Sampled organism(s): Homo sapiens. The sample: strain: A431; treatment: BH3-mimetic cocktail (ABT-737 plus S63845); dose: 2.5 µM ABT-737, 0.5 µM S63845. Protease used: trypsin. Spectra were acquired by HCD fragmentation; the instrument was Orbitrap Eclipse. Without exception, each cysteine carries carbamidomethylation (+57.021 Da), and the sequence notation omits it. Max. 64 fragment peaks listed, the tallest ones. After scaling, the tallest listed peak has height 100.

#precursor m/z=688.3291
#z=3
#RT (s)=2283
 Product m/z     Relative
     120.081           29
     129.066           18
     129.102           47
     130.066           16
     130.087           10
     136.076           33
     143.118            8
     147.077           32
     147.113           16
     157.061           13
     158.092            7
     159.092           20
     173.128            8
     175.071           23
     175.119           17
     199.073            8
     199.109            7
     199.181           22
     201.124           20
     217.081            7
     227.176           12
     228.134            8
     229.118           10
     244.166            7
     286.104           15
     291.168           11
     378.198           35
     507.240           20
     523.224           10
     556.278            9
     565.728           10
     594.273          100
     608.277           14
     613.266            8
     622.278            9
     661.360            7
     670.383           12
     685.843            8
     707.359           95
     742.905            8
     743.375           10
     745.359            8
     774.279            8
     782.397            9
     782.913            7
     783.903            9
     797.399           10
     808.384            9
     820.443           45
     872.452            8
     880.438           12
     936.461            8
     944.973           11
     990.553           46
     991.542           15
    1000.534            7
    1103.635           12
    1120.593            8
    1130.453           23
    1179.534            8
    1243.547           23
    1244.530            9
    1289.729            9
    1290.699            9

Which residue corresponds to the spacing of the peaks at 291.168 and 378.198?
Observed difference: 87.030. Matching residue: serine (S). Residue mass: 87.032.

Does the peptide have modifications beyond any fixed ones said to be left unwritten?
Affirmative: oxidation on M5.

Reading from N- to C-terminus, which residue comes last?
It is lysine (K).

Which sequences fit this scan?
SSEEM(+15.99)GHWLGLLLSESGSK (almost certain, 99%)

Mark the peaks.
147.11: y1; 291.17: y3; 378.20: y4; 507.24: y5; 594.27: y6; 707.36: y7; 820.44: y8; 990.55: y10; 1103.64: y11; 1289.73: y12; 880.44: y16²⁺; 944.97: y17²⁺; 175.07: b2; 774.28: b7; 1130.45: b10; 565.73: b10²⁺; 1243.55: b11; 622.28: b11²⁺; 129.10: y1-H2O; 130.09: y1-NH3; 936.46: y17-NH3²⁺; 157.06: b2-H2O; 286.10: b3-H2O; 613.27: b11-H2O²⁺; 147.08: a2; 173.13: internal LS-CO; 199.07: internal SE-H2O; 199.18: internal LL-CO; 201.12: internal LS; 217.08: internal SE; 227.18: internal LL; 159.09: imm(W)

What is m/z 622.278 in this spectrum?
At m/z 622.278: b11²⁺, corresponding to the first 11 residues (SSEEMGHWLGL), charge 2+.

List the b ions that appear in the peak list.
b2, b7, b10 and b11.

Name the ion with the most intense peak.
Ion: y6. m/z: 594.273. Corresponds to the last 6 residues (SESGSK), charge 1+.